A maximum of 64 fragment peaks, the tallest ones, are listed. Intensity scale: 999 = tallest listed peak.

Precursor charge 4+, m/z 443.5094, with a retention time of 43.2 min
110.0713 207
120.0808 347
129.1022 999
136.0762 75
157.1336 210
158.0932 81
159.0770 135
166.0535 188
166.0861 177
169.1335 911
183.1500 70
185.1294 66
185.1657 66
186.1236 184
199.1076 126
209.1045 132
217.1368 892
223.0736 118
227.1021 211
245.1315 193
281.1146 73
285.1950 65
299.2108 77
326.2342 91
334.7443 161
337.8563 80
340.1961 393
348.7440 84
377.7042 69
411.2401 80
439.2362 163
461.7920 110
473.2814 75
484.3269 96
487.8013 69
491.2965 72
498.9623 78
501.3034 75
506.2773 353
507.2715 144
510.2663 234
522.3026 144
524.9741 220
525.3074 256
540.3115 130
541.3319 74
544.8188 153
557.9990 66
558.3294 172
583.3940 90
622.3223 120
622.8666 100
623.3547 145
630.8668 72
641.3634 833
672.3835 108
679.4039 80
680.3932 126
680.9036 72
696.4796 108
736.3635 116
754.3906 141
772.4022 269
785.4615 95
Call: KAVGKVIPELNGKLTGM(+15.99) (low, 45%); or KAVGKVLPELNGKLTGM(+15.99) (low, 45%)
Assigned peaks, taking the likeliest candidate: y2-CH4SO at 159.0770, y1 at 166.0535, y2 at 223.0736, b3 at 299.2108, b7^2 at 348.7440, b9^2 at 461.7920, b5 at 484.3269, y5-CH4SO at 501.3034, y6-CH4SO at 558.3294, b6 at 583.3940, y6 at 622.3223, b7 at 696.4796, y7 at 736.3635

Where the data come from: The study's record names Escherichia coli and Homo sapiens. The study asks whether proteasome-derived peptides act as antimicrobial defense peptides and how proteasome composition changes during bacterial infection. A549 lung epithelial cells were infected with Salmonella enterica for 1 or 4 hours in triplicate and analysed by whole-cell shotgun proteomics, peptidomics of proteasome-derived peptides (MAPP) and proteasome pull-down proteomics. Sample conditions: strain: A549; material: cells. Which protease was used? None; the peptides were measured undigested. Spectra were recorded on Orbitrap Exploris 480 using HCD fragmentation.